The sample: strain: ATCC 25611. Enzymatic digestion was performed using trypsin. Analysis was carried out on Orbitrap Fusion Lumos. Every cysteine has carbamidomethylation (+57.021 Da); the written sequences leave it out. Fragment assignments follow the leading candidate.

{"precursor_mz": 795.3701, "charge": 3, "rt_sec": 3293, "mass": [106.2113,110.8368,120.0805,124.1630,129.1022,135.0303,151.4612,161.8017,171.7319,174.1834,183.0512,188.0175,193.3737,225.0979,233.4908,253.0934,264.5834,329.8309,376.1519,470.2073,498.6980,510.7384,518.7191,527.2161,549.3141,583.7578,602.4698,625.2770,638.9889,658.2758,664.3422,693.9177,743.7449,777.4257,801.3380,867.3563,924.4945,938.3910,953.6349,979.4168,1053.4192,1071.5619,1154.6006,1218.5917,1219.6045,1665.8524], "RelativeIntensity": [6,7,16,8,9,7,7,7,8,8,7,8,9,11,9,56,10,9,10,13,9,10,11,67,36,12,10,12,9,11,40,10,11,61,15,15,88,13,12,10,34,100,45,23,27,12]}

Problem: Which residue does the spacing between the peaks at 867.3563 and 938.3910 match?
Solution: The interval measures 71.0347 and matches alanine (A), residue mass 71.0371.

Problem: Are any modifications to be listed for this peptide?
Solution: Yes; oxidation on M13.

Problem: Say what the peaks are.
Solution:
120.08: imm(F)
225.10: a2
253.09: b2
376.15: DIM[+15.9949] internal
527.22: b11++
549.31: y4
583.76: b12++
664.34: y5
777.43: y6
867.36: b9
924.49: y7
938.39: b10
1053.42: b11
1071.56: y8
1154.60: y9-CH4SO
1218.59: y9
1219.60: y9 isotope

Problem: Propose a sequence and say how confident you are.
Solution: DHGGKDGEAADIM[+15.9949]FFIDNIFR
ID confidence: 99%

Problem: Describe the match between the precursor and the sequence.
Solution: Computed m/z 795.3707, giving -0.8 ppm error.